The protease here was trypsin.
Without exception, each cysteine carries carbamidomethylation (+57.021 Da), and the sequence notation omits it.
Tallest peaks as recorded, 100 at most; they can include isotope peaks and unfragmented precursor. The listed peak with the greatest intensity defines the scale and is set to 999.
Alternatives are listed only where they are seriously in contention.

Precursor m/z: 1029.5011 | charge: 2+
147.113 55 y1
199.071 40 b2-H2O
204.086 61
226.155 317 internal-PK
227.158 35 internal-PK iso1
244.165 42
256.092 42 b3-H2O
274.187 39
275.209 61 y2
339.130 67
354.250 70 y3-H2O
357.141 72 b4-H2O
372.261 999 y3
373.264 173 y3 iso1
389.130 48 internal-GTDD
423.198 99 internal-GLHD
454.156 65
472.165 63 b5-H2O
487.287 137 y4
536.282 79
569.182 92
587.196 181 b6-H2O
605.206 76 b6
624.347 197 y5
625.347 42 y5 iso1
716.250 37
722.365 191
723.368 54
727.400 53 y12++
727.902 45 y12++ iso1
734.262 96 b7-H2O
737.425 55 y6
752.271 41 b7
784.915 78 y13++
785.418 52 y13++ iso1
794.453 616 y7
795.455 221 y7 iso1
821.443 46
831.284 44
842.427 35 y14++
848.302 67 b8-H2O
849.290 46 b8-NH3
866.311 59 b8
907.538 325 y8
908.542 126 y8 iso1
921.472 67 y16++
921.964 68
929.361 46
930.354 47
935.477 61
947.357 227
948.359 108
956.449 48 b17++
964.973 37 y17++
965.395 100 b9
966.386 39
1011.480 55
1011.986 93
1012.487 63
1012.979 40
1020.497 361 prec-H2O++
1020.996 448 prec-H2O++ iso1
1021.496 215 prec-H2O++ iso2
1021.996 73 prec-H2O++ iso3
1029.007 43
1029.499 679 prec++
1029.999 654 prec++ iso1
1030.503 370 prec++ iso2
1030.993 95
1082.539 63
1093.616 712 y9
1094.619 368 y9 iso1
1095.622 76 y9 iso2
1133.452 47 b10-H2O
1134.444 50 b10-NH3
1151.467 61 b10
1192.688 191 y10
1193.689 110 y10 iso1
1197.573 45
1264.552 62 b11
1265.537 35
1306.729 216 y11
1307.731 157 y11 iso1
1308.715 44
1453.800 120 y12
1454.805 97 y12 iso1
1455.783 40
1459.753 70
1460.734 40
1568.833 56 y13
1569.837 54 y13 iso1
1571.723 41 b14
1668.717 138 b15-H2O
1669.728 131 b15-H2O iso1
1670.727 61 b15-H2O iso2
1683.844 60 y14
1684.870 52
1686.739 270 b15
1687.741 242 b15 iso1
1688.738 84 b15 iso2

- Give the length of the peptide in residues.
  18 amino acid residues.

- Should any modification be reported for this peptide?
  The answer is no.

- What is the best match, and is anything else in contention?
  ESGTDDFNVWIGLHDPKK (confidence 0.99)

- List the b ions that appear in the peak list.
  b6, b7, b8, b9, b10, b11, b14, b15 and b17.